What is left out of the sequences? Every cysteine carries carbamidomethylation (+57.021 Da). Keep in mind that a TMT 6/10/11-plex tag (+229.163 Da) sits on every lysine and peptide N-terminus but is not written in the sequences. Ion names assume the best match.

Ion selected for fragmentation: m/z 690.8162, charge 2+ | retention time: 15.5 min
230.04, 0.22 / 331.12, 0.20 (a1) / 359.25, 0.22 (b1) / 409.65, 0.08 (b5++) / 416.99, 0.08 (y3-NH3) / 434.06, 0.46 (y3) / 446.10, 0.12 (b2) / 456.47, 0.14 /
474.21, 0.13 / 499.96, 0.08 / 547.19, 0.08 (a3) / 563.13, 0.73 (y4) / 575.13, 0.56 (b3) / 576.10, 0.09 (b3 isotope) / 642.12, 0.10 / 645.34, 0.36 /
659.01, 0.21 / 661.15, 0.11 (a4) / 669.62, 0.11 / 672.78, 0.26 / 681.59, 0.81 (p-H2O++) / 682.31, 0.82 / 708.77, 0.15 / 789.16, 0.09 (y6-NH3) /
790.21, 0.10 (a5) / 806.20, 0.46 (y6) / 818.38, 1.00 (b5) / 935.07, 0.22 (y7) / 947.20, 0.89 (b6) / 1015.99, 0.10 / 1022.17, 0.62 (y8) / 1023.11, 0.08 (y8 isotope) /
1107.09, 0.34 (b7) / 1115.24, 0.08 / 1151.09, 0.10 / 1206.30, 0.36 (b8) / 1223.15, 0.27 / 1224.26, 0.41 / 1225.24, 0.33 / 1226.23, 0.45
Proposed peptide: ESENEECVR
Confidence in the match: 99%
Modifications: only the fixed ones | Formula: C51[13C]4H90N15[15N]O23S | Error: -0.8 ppm | Share of listed intensity explained: 64% | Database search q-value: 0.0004 | From protein: Arginase-2, mitochondrial (Arg2, O08691) | Peptide ends: one end was not made by the enzyme

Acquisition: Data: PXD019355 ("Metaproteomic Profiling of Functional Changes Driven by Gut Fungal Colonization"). The specimen is from Mus musculus. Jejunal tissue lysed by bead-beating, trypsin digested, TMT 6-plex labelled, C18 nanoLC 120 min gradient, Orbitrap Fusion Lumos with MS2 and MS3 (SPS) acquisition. Sample details: material: jejunal tissue. Digestion enzyme: trypsin. Mass spectrometer Orbitrap Fusion Lumos, fragmentation CID. Expect fragment mass errors of up to 0.5 m/z.